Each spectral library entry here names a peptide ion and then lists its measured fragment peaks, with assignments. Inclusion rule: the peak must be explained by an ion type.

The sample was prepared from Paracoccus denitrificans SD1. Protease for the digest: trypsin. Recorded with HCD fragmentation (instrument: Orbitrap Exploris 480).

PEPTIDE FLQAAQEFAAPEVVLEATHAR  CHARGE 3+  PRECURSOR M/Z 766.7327
BEGIN PEAKS
175.119 (I=48) (y1)
233.164 (I=32) (a2)
261.160 (I=21) (b2)
314.170 (I=20) (LEA internal)
326.170 (I=20) (PEV internal)
389.217 (I=25) (b3)
555.302 (I=22) (y5)
611.335 (I=47) (y11^2+)
684.339 (I=24) (y6)
797.425 (I=36) (y7)
896.500 (I=42) (y8)
1062.547 (I=23) (b20^2+)
1124.625 (I=20) (y10)
1221.658 (I=100) (y11)
1292.698 (I=24) (y12)
1363.731 (I=11) (y13)
END PEAKS
Certainty: firm